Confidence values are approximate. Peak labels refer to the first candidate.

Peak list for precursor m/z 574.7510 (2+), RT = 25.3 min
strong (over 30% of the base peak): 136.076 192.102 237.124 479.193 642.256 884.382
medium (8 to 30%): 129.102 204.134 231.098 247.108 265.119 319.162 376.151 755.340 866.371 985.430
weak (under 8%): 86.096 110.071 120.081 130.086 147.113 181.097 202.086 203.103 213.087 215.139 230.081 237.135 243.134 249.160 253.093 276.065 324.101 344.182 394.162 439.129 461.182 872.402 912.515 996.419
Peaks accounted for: 136.076 = imm(Y), 237.124 = a(2), 642.256 = y(5), 884.382 = y(7), 479.193 = y(4), 755.340 = y(6), 247.108 = b(2)-H2O, 985.430 = y(8), 204.134 = y(2), 265.119 = b(2), 319.162 = y(3), 376.151 = b(3)-H2O, 231.098 = y(4)-H2O++, 866.371 = y(7)-H2O, 129.102 = y(1)-H2O, 439.129 = internal YC(+57.02)D, 394.162 = b(3), 243.134 = internal EL, 215.139 = internal EL-CO, 344.182 = internal TEL, 461.182 = y(4)-H2O, 147.113 = y(1), 130.086 = y(1)-NH3, 276.065 = internal C(+57.02)D, 324.101 = internal YC(+57.02), 86.096 = imm(L/I)
Putative peptide: YTELYC(+57.02)DGK, probability 99%
Modified residues: carbamidomethylation on C6
Formula: C50H73N11O18S
Theoretical neutral mass: 1147.4856 Da
Precursor error: +1.6 ppm
Explained intensity: 83%

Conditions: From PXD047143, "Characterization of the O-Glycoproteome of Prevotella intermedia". The sample originates from Prevotella intermedia ATCC 25611 = DSM 20706. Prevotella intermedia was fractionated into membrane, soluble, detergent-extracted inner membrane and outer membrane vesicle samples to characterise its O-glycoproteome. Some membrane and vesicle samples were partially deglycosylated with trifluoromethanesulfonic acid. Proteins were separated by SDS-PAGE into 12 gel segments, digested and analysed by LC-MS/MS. Sample conditions: strain: ATCC 25611. Proteins were subjected to digestion with trypsin. Instrument = Orbitrap Fusion Lumos.